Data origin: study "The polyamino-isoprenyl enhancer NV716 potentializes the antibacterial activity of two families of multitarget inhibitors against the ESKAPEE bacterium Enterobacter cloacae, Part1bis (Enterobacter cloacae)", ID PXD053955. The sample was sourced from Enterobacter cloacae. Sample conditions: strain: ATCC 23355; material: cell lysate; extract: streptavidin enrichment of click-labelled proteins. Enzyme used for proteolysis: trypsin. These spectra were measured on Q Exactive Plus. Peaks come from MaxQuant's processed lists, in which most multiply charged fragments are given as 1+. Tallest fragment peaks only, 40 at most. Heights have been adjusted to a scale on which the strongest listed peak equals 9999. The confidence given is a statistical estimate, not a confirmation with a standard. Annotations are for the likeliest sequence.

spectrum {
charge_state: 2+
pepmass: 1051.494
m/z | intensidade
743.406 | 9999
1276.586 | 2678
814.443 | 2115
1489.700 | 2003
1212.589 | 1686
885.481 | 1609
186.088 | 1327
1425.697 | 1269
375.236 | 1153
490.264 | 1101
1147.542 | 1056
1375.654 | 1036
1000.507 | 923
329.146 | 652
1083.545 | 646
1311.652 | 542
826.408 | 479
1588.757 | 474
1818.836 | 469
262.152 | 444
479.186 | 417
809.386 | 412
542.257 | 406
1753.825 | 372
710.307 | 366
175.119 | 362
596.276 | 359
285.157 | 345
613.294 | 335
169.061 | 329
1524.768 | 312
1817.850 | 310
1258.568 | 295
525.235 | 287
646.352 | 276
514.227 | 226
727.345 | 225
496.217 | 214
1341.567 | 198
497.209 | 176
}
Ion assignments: y1+ = 175.119 | y2+ = 262.152 | y3+ = 375.236 | y4+ = 490.264 | y6+ = 646.352 | y7+ = 743.406 | y8+ = 814.443 | y9+ = 885.481 | y10+ = 1000.507 | y11+ = 1147.542 | y12+ = 1276.586 | y13+ = 1375.654 | y14+ = 1489.700 | y15+ = 1588.757 | y18+ = 1817.850 | b2+ = 186.088 | b3+ = 285.157 | b6+ = 514.227 | b7+ = 613.294 | b8+ = 727.345 | b9+ = 826.408 | y11-CH4SO+ = 1083.545 | y12-CH4SO+ = 1212.589 | y12-H2O+ = 1258.568 | y13-CH4SO+ = 1311.652 | y14-CH4SO+ = 1425.697 | y15-CH4SO+ = 1524.768 | b2-NH3+ = 169.061 | b6-H2O+ = 496.217 | b8-NH3+ = 710.307 | b9-NH3+ = 809.386 | b14-H2O+ = 1341.567 | int(DVN) = 329.146
Peptide: GQVGGDVNVEM[Oxidation]DAAPGVDLSR
P(correct): 0.99
Cleavages seen: 16 of 20 | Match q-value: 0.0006 | Protein's organism: Homo sapiens